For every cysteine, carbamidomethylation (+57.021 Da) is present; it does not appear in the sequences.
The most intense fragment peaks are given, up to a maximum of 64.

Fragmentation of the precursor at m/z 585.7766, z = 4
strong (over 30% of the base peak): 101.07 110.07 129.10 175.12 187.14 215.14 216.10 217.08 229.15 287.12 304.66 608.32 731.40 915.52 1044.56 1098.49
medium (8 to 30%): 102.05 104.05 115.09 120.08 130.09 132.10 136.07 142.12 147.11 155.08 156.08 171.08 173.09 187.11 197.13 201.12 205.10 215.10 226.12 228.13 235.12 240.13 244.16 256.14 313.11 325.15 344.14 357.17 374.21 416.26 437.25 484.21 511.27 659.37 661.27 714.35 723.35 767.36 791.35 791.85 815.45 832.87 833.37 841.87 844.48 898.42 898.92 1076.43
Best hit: ITDSQLTASSHTPYDDPHQAR 0.99
Elemental formula: C98H150N30O37; Backbone bonds with an ion: 10 of 20; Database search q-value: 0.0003; From protein: Metalloendopeptidase (LOC116305174, A0A6P8IUE1); Observed mass: 2339.077 Da; Order taken from the database: I1-T2, D3-Q5, A8-T12, P13-D15, Q19-A20
Interpreted peaks:
ion	m/z
y1	175.12
y3	374.21
y4	511.27
y4^2	256.14
y5	608.32
y5^2	304.66
y6	723.35
y9	1098.49
y14^2	791.35
y15^2	841.87
y16^2	898.42
b2	215.14
y15-H2O^2	832.87
b2-H2O	197.13
a2	187.14
Q immonium	101.07
H immonium	110.07
Y immonium	136.07
y14^2 iso1	791.85
y15-H2O^2 iso1	833.37
y16^2 iso1	898.92

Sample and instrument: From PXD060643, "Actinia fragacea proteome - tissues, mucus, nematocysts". Species of origin: Actinia fragacea. Experimental condition: extract: SDT buffer protein extract, trypsin digest. For digestion, trypsin was used. Spectra were acquired on Q Exactive HF.